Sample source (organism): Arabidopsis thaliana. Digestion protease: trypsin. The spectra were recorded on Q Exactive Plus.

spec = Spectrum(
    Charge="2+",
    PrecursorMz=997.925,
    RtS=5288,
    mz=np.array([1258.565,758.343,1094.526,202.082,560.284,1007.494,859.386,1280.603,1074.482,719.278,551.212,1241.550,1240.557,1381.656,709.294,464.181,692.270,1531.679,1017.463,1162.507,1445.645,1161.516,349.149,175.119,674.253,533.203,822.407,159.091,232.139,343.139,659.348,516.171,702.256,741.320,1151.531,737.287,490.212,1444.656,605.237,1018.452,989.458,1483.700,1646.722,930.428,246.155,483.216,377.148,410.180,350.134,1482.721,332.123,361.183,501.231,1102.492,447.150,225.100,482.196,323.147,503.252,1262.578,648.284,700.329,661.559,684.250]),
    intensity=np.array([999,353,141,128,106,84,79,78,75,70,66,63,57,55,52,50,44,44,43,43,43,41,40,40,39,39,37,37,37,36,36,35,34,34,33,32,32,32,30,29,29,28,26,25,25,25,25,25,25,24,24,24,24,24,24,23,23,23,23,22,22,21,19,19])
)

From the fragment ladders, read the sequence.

The precursor sits at m/z 997.925 with charge 2+, so the neutral mass is 1993.835 Da.

y series, read from the C-terminus, beginning at water plus a proton (19.018):
y1 175.119: +156.101 = R
y2 232.139: +57.020 = G
y3 361.183: +129.044 = E
y 758.343: +397.160 = a stretch that the mass alone does not identify
y 859.386: +101.043 = T
y 930.428: +71.042 = A
y 1017.463: +87.035 = S
y 1074.482: +57.019 = G
y 1161.516: +87.034 = S
y 1258.565: +97.049 = P
y 1444.656: +186.091 = W
y 1531.679: +87.023 = S
y 1646.722: +115.043 = D
What is left from the last y ion to MH+: 348.12 = a stretch that the mass alone does not identify

b ladder, starting at 1.007 for a proton, read from the N-terminus:
b2 202.082: +201.075 = possibly N + S
b3 349.149: +147.067 = F
b4 464.181: +115.032 = D
b5 551.212: +87.031 = S
b6 737.287: +186.075 = W

Together the steps give [201.075]FDSWPSGSAT[397.160]EGR, with each open stretch written as its mass.

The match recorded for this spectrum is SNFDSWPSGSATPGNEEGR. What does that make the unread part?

SN weighs 201.075, for the gap of 201.075.
PGNE weighs 397.160, for the gap of 397.160.
Peptide mass: 1993.840 Da (calculated).

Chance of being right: 99%
Annotated peaks: immonium W 159.091, y1 175.119, b2 202.082, y2 232.139, b3-17 332.123, b3 349.149, int. FDS 350.134, y3 361.183, int. NFD 377.148, b4-17 447.150, b4 464.181, int. PSGSAT 501.231, b5-18 533.203, b5 551.212, a6 709.294, b6-18 719.278, b6 737.287, y7-17 741.320, y7 758.343, y8 859.386, y9 930.428, y10 1017.463, y11 1074.482, y12 1161.516, y13-18 1240.557, y13-17 1241.550, y13 1258.565, y14 1444.656, y15 1531.679, y16 1646.722